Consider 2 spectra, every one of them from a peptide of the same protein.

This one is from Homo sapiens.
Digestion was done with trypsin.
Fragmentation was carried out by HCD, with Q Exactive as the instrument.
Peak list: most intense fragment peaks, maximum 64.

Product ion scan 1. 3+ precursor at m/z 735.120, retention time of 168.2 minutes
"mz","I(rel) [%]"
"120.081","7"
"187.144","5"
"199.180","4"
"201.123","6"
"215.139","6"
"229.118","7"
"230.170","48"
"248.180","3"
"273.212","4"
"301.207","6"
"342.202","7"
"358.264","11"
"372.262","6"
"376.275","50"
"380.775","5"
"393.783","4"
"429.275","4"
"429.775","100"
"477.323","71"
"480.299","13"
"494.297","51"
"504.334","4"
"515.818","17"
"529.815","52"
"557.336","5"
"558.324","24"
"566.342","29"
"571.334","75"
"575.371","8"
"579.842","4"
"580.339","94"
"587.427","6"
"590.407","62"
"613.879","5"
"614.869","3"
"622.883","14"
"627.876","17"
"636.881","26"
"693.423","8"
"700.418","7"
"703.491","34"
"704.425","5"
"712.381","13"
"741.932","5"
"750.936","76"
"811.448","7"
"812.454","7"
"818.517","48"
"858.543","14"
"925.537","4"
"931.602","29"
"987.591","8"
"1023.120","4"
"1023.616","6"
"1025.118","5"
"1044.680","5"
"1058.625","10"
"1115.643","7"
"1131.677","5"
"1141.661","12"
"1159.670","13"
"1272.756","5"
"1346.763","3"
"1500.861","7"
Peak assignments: 376.275: y1; 477.323: y2; 590.407: y3; 703.491: y4; 818.517: y5; 931.602: y6; 1044.680: y7; 587.427: b1; 372.262: b3^2; 858.543: b4; 429.775: b4^2; 987.591: b5; 494.297: b5^2; 1058.625: b6; 529.815: b6^2; 1159.670: b7; 580.339: b7^2; 1272.756: b8; 636.881: b8^2; 693.423: b9^2; 1500.861: b10; 750.936: b10^2; 358.264: y1-18; 1141.661: b7-18; 571.334: b7-18^2; 627.876: b8-18^2; 741.932: b10-18^2; 1131.677: a7; 187.144: internal-TI-28; 201.123: internal-ID-28; 215.139: internal-TI; 229.118: internal-ID; 342.202: internal-IID; 230.170: tag ion
Suggested sequence: (tmt)-K(tmt)GVDEATIIDILTK(tmt) 99%

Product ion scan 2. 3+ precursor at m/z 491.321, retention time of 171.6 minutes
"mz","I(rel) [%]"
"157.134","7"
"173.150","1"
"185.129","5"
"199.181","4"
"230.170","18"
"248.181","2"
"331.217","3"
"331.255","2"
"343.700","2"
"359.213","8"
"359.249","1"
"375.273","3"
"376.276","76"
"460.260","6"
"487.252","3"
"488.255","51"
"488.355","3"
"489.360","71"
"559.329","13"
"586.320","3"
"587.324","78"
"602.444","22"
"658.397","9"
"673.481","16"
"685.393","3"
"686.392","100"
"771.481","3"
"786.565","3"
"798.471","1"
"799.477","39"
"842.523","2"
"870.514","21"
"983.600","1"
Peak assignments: 376.276: y1; 489.360: y2; 602.444: y3; 673.481: y4; 786.565: y5; 359.213: b1; 488.255: b2; 587.324: b3; 686.392: b4; 799.477: b5; 870.514: b6; 983.600: b7; 359.249: y1-17; 331.217: a1; 460.260: a2; 559.329: a3; 658.397: a4; 771.481: a5; 842.523: a6; 157.134: internal-LA-28; 185.129: internal-LA; 230.170: tag ion
Suggested sequence: (tmt)-EEVVLALLK(tmt) 99%

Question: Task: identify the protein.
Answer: Annexin A1 (ANXA1, P04083).

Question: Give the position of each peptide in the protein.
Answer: KGVDEATIIDILTK (58-71), EEVVLALLK (105-113).

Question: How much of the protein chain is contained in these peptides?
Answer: Covered: 23 of 346 residues = 7%.